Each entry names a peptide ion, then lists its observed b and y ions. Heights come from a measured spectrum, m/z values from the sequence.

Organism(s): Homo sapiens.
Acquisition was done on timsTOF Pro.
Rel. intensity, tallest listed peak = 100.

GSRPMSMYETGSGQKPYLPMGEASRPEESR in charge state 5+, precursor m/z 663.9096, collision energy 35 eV
262.1510 = 68% y_2
624.7855 = 100% y_11²⁺
673.3119 = 83% y_12²⁺
859.9120 = 71% y_15²⁺
1039.4336 = 10% b_9

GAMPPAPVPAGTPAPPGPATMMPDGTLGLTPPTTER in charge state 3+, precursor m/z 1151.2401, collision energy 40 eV
357.1591 = 21% b_4
405.2092 = 28% y_3
525.2490 = 41% b_6
603.3097 = 33% y_5
700.3624 = 100% y_6
721.3702 = 25% b_8
727.8779 = 19% y_14²⁺
793.3981 = 13% y_15²⁺
801.4101 = 23% y_7
858.9184 = 5% y_16²⁺
889.4600 = 23% b_10
909.4423 = 31% y_17²⁺
914.4942 = 25% y_8
946.4815 = 23% b_11
971.5156 = 72% y_9
1047.5292 = 24% b_12
1119.0507 = 29% y_22²⁺
1185.6473 = 29% y_11
1203.0956 = 26% y_24²⁺
1215.6190 = 11% b_14
1366.1752 = 21% y_28²⁺
1454.7485 = 9% y_14

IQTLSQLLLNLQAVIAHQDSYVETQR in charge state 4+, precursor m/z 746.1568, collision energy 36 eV
242.1499 = 37% b_2
343.1976 = 51% b_3
404.2252 = 29% y_3
456.2816 = 42% b_4
533.2678 = 39% y_4
543.3137 = 27% b_5
632.3362 = 50% y_5
667.3102 = 35% y_11²⁺
671.3723 = 25% b_6
723.8522 = 48% y_12²⁺
773.3864 = 44% y_13²⁺
784.4564 = 30% b_7
795.3995 = 39% y_6
808.9050 = 100% y_14²⁺
872.9343 = 43% y_15²⁺
882.4316 = 31% y_7
897.5404 = 29% b_8
929.4763 = 43% y_16²⁺
986.4978 = 50% y_17²⁺
997.4585 = 35% y_8
1010.6245 = 16% b_9
1043.0398 = 36% y_18²⁺
1099.5818 = 10% y_19²⁺
1125.5171 = 18% y_9
1156.1239 = 38% y_20²⁺
1262.5760 = 18% y_10
1333.6132 = 17% y_11

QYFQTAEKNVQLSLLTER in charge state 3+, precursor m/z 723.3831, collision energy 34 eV
292.1292 = 50% b_2
518.2933 = 39% y_4
567.2562 = 100% b_4
631.3774 = 47% y_5
650.8828 = 81% y_11²⁺
718.4094 = 86% y_6
725.8699 = 39% b_12²⁺
750.9227 = 37% y_13²⁺
801.4465 = 72% y_14²⁺
831.4935 = 62% y_7
865.4758 = 87% y_15²⁺
868.3835 = 30% b_7
939.0100 = 71% y_16²⁺
959.5520 = 28% y_8
996.4785 = 49% b_8
1058.6205 = 66% y_9
1110.5215 = 43% b_9
1209.5898 = 46% b_10
1429.8009 = 37% y_12